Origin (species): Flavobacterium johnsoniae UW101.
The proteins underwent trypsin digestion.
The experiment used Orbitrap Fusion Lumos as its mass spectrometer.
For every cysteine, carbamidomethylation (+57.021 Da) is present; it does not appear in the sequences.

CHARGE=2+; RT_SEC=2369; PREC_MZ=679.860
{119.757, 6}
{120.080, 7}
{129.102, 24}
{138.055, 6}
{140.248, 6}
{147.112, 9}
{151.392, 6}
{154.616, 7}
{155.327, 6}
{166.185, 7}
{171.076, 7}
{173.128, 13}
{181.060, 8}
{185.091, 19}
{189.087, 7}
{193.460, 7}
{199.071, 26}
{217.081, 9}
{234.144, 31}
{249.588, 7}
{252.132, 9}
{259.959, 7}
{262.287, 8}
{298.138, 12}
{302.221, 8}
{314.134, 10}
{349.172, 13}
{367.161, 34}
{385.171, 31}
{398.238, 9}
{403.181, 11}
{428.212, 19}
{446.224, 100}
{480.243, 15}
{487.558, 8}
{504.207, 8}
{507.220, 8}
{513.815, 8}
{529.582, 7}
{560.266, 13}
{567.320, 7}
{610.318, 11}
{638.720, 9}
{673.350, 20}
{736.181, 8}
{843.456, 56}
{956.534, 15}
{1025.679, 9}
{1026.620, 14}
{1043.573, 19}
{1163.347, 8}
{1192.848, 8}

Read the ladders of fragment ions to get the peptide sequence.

A precursor at m/z 679.860 with charge 2+ means a neutral mass of 1357.705 Da.

y ions read from the C-terminal end; the starting point is water plus a proton (19.018):
y1 147.112: +128.094 = K
y2 234.144: +87.032 = S
y3 349.172: +115.028 = possibly D
y4 446.224: +97.052 = P
y5 560.266: +114.042 = N
y6 673.350: +113.084 = L/I
y8 843.456: +170.106 = possibly A + V, or G + L/I (order not shown)
y9 956.534: +113.078 = L/I
y10 1043.573: +87.039 = S
Remainder from the last y ion to MH+: 315.14 = possibly E + W (order not shown)

b ladder from the N-terminus, baseline proton = 1.007:
b2 217.081: +216.074 = possibly D + T, or E + S (order not shown)
b4 403.181: +186.100 = possibly S + V (order not shown)

Given the precursor mass, the b ion at 217.081 and the y ion at 1043.573 break bonds that are 99.07 apart: V

These steps get as far as [gap 216.074]VSL[gap 170.106]LNP[gap 115.028]SK, leaving the gaps open. Read L as L or I.

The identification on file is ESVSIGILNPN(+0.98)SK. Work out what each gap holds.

The gap of 216.074 is ES, calculated 216.075.
The gap of 170.106 is GI, calculated 170.106.
The gap of 115.028 is N(+0.98), calculated 115.027.
The peptide's calculated mass is 1357.709 Da.

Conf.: 0.99
Assigned peaks:
y1-H2O+: 129.102
y1+: 147.112
a2+: 189.087
b2-H2O+: 199.071
b2+: 217.081
y2+: 234.144
b3-H2O+: 298.138
y3+: 349.172
b4-H2O+: 385.171
internal-GILN: 398.238
b4+: 403.181
y4-H2O+: 428.212
y4+: 446.224
y5+: 560.266
y6+: 673.350
y8+: 843.456
y9+: 956.534
y10+: 1043.573